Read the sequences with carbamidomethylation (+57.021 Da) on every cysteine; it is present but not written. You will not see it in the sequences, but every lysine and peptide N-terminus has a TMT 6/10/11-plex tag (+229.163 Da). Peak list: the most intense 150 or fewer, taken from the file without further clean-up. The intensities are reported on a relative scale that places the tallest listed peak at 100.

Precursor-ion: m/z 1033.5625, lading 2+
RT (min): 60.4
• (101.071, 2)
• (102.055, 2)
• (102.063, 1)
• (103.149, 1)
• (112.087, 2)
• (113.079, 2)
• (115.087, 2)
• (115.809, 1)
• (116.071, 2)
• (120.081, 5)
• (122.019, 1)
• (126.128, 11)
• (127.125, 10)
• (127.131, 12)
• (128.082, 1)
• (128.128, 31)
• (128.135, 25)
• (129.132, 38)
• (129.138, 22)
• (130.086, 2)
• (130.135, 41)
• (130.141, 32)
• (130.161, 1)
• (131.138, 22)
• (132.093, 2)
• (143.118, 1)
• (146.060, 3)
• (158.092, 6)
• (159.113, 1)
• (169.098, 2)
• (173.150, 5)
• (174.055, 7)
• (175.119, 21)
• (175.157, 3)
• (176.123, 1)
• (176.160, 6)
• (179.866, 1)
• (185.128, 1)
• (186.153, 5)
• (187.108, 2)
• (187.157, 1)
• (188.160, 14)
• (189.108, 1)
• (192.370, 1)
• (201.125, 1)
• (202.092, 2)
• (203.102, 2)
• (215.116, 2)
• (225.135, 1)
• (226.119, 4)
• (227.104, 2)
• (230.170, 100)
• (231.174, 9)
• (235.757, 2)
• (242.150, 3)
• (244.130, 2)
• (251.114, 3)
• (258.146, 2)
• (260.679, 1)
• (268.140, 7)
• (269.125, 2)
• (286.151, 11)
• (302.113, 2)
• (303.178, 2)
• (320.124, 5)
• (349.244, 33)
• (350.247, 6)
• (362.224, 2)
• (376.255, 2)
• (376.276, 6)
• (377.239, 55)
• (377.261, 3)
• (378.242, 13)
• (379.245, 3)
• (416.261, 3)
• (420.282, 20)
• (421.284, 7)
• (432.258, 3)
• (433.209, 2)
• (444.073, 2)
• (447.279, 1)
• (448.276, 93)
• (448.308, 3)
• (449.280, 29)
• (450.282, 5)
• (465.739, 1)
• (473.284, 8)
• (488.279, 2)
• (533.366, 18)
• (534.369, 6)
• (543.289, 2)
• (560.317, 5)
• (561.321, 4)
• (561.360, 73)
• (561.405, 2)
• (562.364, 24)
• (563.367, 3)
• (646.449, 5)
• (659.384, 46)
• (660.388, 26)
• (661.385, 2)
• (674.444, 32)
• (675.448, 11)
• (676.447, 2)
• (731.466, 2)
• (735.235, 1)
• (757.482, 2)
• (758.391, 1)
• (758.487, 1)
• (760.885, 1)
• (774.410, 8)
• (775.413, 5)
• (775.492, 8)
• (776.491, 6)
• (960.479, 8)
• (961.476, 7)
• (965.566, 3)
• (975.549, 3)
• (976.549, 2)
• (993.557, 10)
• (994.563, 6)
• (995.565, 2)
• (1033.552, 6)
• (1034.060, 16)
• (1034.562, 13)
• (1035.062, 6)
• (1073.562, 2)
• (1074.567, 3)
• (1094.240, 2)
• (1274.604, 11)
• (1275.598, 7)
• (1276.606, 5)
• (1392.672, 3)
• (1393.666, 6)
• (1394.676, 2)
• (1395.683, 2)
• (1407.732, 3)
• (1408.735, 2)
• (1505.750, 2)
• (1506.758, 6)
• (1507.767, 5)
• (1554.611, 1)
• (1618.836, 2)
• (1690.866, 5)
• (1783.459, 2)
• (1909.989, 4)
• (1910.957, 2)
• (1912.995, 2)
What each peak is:
m/z 175.119: y1
m/z 303.178: y2
m/z 416.261: y3
m/z 473.284: y4
m/z 560.317: y5
m/z 659.384: y6
m/z 774.410: y7
m/z 960.479: y9
m/z 1073.562: y10
m/z 1392.672: y12
m/z 1505.750: y13
m/z 1618.836: y14
m/z 377.239: b1
m/z 448.276: b2
m/z 561.360: b3
m/z 674.444: b4
m/z 775.492: b5
m/z 993.557: b6
m/z 1407.732: b10
m/z 158.092: y1-NH3
m/z 286.151: y2-NH3
m/z 543.289: y5-NH3
m/z 1274.604: y11-NH3
m/z 757.482: b5-H2O
m/z 975.549: b6-H2O
m/z 349.244: a1
m/z 420.282: a2
m/z 533.366: a3
m/z 646.449: a4
m/z 965.566: a6
m/z 159.113: int. VS-CO
m/z 169.098: int. VS-H2O
m/z 185.128: int. AL
m/z 187.108: int. VS
m/z 226.119: int. VSG-H2O
m/z 242.150: int. LQ
m/z 244.130: int. VSG
m/z 258.146: int. SGL
m/z 302.113: int. TW(+31.99)-H2O
m/z 320.124: int. TW(+31.99)
m/z 433.209: int. ITW(+31.99)
m/z 101.071: imm Q
m/z 102.055: imm E
m/z 112.087: imm R-NH3
m/z 120.081: imm F
m/z 230.170: whole tag
m/z 126.128: reporter
m/z 127.125: reporter
m/z 127.131: reporter
m/z 128.128: reporter
m/z 128.135: reporter
m/z 129.132: reporter
m/z 129.138: reporter
m/z 130.135: reporter
m/z 130.141: reporter
m/z 131.138: reporter
m/z 176.123: y1 isotope
m/z 231.174: whole tag isotope
m/z 350.247: a1 isotope
m/z 378.242: b1 isotope
m/z 379.245: b1 2nd isotope
m/z 421.284: a2 isotope
m/z 449.280: b2 isotope
m/z 450.282: b2 2nd isotope
m/z 534.369: a3 isotope
m/z 562.364: b3 isotope
m/z 563.367: b3 2nd isotope
m/z 660.388: y6 isotope
m/z 661.385: y6 2nd isotope
m/z 675.448: b4 isotope
m/z 676.447: b4 2nd isotope
m/z 758.487: b5-H2O isotope
m/z 775.413: y7 isotope
m/z 776.491: b5 isotope
m/z 961.476: y9 isotope
m/z 976.549: b6-H2O isotope
m/z 994.563: b6 isotope
m/z 995.565: b6 2nd isotope
m/z 1275.598: y11-NH3 isotope
m/z 1276.606: y11-NH3 2nd isotope
m/z 1408.735: b10 isotope
Best candidate: FALITW(+31.99)IGEDVSGLQR (prob. 90%)
Chemical formula: C91[13C]4H149N22[15N]O28
Monoisotopic mass: 2065.1047 Da
Mass error: +2.8 ppm
Intensity explained: 84%
Backbone bonds with an ion: 14 of 15
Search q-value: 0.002
Protein: Coactosin-like protein (Cotl1, Q9CQI6)
Position in protein: 76-91
Organism: Mus musculus
Order not shown by the fragments: G8-E9

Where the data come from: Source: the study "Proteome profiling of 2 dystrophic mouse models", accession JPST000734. The sample was prepared from Mus musculus. Sample conditions: strain: C57BL/6 background; material: tibialis anterior muscle; health: mixed: healthy and Duchenne muscular dystrophy models; time: 80 weeks of age; multiplexed genotypes: wild type, mdx, mdx52 (3 mice each); fraction: IEF fraction 39. enzyme=trypsin. Acquisition details: instrument Q Exactive, fragmentation HCD.